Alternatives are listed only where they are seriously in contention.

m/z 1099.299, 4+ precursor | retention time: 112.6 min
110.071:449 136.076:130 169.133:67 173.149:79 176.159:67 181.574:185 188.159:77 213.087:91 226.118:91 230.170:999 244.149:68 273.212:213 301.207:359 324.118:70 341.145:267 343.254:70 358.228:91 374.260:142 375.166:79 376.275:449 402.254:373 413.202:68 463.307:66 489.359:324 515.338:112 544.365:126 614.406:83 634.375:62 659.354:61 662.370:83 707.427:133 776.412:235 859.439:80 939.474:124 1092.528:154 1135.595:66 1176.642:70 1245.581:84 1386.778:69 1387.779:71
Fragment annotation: 230.170 (intact tag), 376.275 (y1), 110.071 (Imm-H), 402.254 (b2), 301.207 (b1), 489.359 (y2), 341.145 (internal-PQD), 776.412 (b5), 273.212 (a1), 1092.528 (b28 3+), 374.260 (a2), 707.427 (y3), 136.076 (Imm-Y), 939.474 (b6), 213.087 (internal-PD), 226.118 (internal-PQ), 662.370 (b4), 859.439 (b13 2+), 375.166 (internal-PYN), 1387.779 (y10 iso1), 1176.642 (y8), 1386.778 (y10), 413.202 (internal-PSLD), 1135.595 (b8), 634.375 (a4)
Best hit: (tmt)-ATPYNYPVPVRDDGNM(ox)PDVPSHPQDPLGPSLDW(diox)LK(tmt)
Posterior probability: 0.35

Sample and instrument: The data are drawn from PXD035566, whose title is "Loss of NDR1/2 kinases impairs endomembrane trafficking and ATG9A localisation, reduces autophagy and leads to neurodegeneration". Sample from Mus musculus. Sample details: strain: C57BL/6J background; material: hippocampus; time: postnatal day 20; extract: total proteome (phospho-enrichment flow-through), high-pH reversed-phase fraction; tmt mix: 5 control and 5 Ndr1/2 double knockout hippocampi; fraction: high-pH fraction 4. Protease for the digest: trypsin. The peptide ions were fragmented by HCD; the mass spectrometer was Orbitrap Eclipse.